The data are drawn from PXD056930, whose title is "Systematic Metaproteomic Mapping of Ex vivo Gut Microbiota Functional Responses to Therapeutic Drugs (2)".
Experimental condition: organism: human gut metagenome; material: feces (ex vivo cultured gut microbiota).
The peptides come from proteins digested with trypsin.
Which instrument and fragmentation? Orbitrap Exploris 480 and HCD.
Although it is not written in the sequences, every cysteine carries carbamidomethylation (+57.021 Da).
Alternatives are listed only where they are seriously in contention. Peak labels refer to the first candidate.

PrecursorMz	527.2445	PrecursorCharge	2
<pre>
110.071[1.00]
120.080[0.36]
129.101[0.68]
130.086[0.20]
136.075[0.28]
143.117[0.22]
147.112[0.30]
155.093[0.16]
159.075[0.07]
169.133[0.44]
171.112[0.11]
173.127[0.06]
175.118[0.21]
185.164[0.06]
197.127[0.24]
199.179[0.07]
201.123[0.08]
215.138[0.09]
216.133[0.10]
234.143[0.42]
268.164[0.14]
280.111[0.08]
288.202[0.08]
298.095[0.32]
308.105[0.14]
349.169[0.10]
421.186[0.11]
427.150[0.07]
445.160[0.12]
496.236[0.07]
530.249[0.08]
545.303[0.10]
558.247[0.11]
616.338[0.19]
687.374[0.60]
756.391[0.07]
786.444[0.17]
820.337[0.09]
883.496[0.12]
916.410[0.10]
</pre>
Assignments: 147.112 y1; 234.143 y2; 349.169 y3; 496.236 y4; 756.391 y6; 916.410 y7; 298.095 b2; 445.160 b3; 558.247 b4; 820.337 b6; 129.101 y1-H2O; 130.086 y1-NH3; 216.133 y2-H2O; 427.150 b3-H2O; 530.249 a4; 280.111 internal CF-CO; 308.105 internal CF; 421.186 internal CFL; 110.071 immonium H; 120.080 immonium F
Possible sequences:
* HCFLFDSK (secure, 99%)
Chemical formula: C48H68N12O13S | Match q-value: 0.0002 | Residues whose order the peaks leave open: none